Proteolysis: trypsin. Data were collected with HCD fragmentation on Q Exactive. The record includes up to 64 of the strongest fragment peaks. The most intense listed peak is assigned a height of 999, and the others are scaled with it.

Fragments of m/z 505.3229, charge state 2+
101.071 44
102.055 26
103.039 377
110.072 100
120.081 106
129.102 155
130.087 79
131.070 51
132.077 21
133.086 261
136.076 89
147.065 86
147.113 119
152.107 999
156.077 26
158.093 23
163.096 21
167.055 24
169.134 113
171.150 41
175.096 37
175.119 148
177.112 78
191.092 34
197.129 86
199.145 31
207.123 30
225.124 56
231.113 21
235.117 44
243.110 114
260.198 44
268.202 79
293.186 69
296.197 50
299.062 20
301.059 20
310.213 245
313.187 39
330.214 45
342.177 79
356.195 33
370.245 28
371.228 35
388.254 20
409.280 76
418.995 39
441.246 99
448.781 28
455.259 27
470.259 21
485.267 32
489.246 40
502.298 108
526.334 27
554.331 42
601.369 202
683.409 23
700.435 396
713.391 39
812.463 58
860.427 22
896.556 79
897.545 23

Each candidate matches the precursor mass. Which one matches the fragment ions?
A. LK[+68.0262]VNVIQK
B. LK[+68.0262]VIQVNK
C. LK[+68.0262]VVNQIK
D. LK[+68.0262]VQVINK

C: LK[+68.0262]VVNQIK. Count the b and y ions that match: 8 for A, 7 for B, 10 for C and 7 for D.

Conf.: probable, 90%
Ions assigned:
- 147.113: y1
- 260.198: y2
- 388.254: y3
- 502.298: y4
- 601.369: y5
- 700.435: y6
- 896.556: y7
- 448.781: y7++
- 310.213: b2
- 409.280: b3
- 129.102: y1-H2O
- 130.087: y1-NH3
- 370.245: y3-H2O
- 371.228: y3-NH3
- 485.267: y4-NH3
- 683.409: y6-NH3
- 293.186: b2-NH3
- 313.187: int. VVN
- 342.177: int. VNQ
- 356.195: int. NQI
- 441.246: int. VVNQ
- 455.259: int. VNQI
- 101.071: imm. Q